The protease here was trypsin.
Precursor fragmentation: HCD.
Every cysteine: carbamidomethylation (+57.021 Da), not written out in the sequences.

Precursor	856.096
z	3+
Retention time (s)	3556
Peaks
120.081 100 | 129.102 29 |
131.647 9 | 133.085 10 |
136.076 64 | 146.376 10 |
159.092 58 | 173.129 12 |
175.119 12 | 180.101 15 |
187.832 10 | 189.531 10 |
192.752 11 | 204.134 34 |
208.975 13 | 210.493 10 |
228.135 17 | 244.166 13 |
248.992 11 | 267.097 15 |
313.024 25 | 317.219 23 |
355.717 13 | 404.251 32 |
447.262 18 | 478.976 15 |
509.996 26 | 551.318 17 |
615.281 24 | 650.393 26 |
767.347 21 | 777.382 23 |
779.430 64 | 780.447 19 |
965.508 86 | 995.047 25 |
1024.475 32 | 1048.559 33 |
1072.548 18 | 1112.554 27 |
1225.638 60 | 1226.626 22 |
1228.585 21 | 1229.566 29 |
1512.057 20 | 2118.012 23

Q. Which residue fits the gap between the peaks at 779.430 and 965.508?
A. The step is 186.078; tryptophan (W) has residue mass 186.079 and matches it.

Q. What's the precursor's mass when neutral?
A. Evaluating 3 × (m/z − 1.00728) gives 2565.266 Da.

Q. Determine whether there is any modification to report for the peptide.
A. Reportable modification: yes; oxidation on M14.

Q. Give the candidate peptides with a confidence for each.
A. YSSKSDVWAFGILM[+15.9949]WEVFSLGK 0.99

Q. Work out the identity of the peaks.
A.
204.134,y2
317.219,y3
404.251,y4
551.318,y5
650.393,y6
779.430,y7
965.508,y8
1112.554,y9
1225.638,y10
767.347,b7
1024.475,b9
1228.585,b11
129.102,y1-H2O
447.262,internal VFSL
120.081,immonium F
136.076,immonium Y
159.092,immonium W

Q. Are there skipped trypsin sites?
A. 1 left uncut: after K4.

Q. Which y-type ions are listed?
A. y2, y3, y4, y5, y6, y7, y8, y9 and y10.